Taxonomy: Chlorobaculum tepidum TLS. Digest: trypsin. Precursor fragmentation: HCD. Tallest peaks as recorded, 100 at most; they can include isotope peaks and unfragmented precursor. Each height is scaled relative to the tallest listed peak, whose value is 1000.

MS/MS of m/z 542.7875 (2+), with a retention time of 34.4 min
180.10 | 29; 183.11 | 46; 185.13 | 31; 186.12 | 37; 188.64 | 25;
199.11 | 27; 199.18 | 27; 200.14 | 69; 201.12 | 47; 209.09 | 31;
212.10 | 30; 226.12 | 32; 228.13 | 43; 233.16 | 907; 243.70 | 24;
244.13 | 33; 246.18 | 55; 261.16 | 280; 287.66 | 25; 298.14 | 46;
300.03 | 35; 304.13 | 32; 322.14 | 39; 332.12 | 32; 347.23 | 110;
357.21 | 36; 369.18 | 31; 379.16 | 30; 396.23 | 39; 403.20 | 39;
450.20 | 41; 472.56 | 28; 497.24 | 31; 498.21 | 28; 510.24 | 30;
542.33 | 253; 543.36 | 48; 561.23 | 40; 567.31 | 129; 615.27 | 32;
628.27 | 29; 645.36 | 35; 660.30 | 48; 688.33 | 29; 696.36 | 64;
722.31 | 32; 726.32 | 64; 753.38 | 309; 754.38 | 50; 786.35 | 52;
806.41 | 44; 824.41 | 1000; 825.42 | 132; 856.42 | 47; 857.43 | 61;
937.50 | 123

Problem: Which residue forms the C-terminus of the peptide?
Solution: K (lysine).

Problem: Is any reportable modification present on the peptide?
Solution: No, nothing to report.

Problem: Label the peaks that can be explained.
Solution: 246.18 -> y2 +VK; 347.23 -> y3 +T; 567.31 -> y5 +GY; 696.36 -> y6 +E; 753.38 -> y7 +G; 824.41 -> y8 +A; 937.50 -> y9 +L; 261.16 -> b2 +FL; 806.41 -> y8-H2O; 233.16 -> a2; 183.11 -> internal-TV-H2O; 185.13 -> internal-LA; 201.12 -> internal-TV; 304.13 -> internal-GYT-H2O; 322.14 -> internal-GYT; 754.38 -> y7 iso1; 825.42 -> y8 iso1

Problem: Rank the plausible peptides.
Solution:
- FLAGEGYTVK 99%

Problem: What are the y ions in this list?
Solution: y2, y3, y5, y6, y7, y8 and y9.